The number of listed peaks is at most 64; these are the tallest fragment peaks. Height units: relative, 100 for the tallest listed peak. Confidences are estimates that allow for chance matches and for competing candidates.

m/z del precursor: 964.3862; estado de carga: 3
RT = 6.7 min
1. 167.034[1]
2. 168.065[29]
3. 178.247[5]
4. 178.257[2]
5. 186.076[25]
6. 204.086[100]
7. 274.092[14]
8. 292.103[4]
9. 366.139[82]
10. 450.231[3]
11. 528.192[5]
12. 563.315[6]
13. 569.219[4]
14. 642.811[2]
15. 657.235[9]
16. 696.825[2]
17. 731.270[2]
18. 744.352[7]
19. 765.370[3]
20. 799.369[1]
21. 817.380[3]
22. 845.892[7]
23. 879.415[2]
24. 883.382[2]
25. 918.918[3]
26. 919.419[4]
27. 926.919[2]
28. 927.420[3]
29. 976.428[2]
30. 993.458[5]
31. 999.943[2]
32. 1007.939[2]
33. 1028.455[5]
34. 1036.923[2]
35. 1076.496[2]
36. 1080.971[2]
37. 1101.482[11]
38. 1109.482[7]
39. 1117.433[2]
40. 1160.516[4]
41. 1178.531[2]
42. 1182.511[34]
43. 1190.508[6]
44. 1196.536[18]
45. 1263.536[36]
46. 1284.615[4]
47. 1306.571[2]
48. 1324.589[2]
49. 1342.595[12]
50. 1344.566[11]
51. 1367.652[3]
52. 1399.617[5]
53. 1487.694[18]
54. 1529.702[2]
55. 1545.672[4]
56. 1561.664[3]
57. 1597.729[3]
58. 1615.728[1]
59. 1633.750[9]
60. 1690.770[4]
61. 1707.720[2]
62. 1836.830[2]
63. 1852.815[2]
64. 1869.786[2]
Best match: N[Glycan:HexNAc4Hex4Fuc1NeuAc1]NSDISSTR (90%)
Theoretical neutral mass: 2890.1344 Da
Explained intensity: 58%
Backbone bonds with an ion: 4 of 8
Measured neutral mass: 2890.137 Da
Peak identities: 168.065 HexNAc-2H2O, 186.076 HexNAc-H2O, 204.086 HexNAc, 274.092 NeuAc-H2O, 292.103 NeuAc, 366.139 HexHexNAc, 450.231 y4, 528.192 Hex2HexNAc, 563.315 y5, 657.235 HexHexNAcNeuAc, 765.370 y7, 879.415 y8, 993.458 Y0, 1196.536 Y1, 1342.595 Y1+Fuc, 1399.617 Y2, 1545.672 Y2+Fuc, 1561.664 Y3

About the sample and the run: The sample was sourced from Homo sapiens. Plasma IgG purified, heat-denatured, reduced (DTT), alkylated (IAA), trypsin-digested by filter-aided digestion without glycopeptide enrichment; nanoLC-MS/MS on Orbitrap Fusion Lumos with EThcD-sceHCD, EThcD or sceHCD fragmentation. Sample conditions: material: blood plasma IgG; clinical group: healthy control. Digestion of the proteins employed trypsin. Tandem mass spectra were obtained on Orbitrap Fusion Lumos by means of HCD fragmentation.